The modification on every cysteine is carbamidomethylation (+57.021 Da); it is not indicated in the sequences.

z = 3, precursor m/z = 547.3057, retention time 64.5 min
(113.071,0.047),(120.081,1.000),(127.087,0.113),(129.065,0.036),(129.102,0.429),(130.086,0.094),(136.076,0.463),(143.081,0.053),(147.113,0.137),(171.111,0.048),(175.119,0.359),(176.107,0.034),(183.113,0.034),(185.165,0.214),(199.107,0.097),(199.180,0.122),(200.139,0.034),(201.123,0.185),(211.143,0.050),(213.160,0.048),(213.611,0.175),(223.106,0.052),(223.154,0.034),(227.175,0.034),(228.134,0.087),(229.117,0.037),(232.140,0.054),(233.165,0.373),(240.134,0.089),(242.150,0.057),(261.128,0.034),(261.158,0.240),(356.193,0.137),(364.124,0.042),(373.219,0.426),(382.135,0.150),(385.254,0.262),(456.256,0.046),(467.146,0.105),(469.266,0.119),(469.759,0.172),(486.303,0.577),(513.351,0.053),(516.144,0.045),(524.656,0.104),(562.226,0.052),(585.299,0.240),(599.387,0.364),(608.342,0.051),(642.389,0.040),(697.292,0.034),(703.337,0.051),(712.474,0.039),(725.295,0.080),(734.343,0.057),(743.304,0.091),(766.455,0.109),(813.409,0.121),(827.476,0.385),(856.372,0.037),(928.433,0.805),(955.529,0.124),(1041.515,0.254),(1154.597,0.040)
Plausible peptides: {"LRGEEIDDLILPTR": 0.99}
Theoretical neutral mass: 1638.8941 Da; Explained intensity: 35%; Backbone bonds with an ion: 8 of 13; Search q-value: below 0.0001; Observed mass: 1638.895 Da; Stretches of unproven order: L1-E4, I6-D7, P12-T13
Peak identities: 175.119: y1+, 373.219: y3+, 486.303: y4+, 599.387: y5+, 712.474: y6+, 456.256: b4+, 585.299: b5+, 813.409: b7+, 928.433: b8+, 1041.515: b9+, 1154.597: b10+, 356.193: y3-NH3+, 127.087: b2-NH3++

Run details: Organism of origin: Dreissena polymorpha. Proteolytic enzyme: trypsin. Instrument of acquisition: Q Exactive.